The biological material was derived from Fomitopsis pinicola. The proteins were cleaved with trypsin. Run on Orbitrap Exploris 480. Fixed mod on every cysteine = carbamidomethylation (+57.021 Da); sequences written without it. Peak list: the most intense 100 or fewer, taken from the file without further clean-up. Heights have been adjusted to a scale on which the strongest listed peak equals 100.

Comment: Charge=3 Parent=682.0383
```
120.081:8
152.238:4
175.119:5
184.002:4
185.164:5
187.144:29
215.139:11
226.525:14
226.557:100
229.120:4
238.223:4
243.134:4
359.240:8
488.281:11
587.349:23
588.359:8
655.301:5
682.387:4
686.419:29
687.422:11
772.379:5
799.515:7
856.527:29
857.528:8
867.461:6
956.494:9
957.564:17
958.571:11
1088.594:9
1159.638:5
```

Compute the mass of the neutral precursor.
Subtract 1.00728 from the m/z and multiply the result by 3: 2043.093 Da.

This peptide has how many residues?
Length: 19 residues.

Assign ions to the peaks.
175.119 (y1 +R), 359.240 (y3 +AL), 488.281 (y4 +E), 587.349 (y5 +V), 686.419 (y6 +V), 799.515 (y7 +I), 856.527 (y8 +G), 957.564 (y9 +T), 1088.594 (y10 +M), 1159.638 (y11 +A), 215.139 (b2 +TL), 772.379 (b7), 956.494 (b9 +LA), 655.301 (b6-H2O), 867.461 (b8-H2O), 187.144 (a2), 229.120 (int VE), 243.134 (int LE), 687.422 (y6 isotope), 857.528 (y8 isotope), 958.571 (y9 isotope)

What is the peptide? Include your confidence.
TLEEEAVLAMTGIVVEALR (confident, 99%)

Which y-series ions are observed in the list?
y1, y3, y4, y5, y6, y7, y8, y9, y10 and y11.